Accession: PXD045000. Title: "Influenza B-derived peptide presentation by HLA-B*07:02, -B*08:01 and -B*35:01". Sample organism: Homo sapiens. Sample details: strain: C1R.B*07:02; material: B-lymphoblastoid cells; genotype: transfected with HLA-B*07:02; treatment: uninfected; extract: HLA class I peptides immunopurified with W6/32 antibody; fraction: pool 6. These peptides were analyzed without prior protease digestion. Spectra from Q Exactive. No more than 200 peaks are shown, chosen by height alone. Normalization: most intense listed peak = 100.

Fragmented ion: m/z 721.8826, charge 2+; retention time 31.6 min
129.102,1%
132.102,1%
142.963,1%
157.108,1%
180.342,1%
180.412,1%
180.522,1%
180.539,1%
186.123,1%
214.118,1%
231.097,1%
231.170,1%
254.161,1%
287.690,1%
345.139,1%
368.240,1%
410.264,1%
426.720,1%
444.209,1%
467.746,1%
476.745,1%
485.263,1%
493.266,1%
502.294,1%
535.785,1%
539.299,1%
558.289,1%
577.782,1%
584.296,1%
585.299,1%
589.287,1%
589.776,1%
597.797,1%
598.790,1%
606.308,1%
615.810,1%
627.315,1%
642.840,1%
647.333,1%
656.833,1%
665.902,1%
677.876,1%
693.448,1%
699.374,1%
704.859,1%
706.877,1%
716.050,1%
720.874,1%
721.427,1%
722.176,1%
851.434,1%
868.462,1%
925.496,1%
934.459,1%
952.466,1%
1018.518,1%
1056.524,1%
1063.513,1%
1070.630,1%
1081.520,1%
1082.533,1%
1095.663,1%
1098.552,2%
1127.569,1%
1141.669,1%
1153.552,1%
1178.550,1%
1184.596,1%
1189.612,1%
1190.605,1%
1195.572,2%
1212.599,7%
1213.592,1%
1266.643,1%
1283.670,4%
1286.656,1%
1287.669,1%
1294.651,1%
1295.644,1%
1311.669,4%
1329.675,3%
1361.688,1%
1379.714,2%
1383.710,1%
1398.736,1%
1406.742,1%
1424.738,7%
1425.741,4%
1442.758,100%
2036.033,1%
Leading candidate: RPRESLETENVL
Certainty: 0.90
Modified residues: none; Calculated mass: 1441.7525 Da; Backbone bonds with an ion: 9 of 11; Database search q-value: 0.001; Protein: DNA endonuclease RBBP8 (RBBP8, Q99708); Position in protein: 589-600; Taxon: Homo sapiens
What each peak is: 1442.758 parent; 1212.599 b10; 1311.669 b11; 1283.670 a11; 1098.552 b9; 1195.572 b10-NH3; 868.462 b7; 1081.520 b9-NH3; 1294.651 b11-NH3; 851.434 b7-NH3; 254.161 b2; 1189.612 y10; 1286.656 y11; 1184.596 a10; 1190.605 y10 M+1; 410.264 b3; 1287.669 y11 M+1; 1213.592 b10 M+1; 231.170 y2; 485.263 b8^2; 952.466 b8-NH3; 647.333 b11-H2O^2; 1295.644 b11-NH3 M+1; 539.299 b4; 132.102 y1; 597.797 b10-H2O^2; 476.745 b8-NH3^2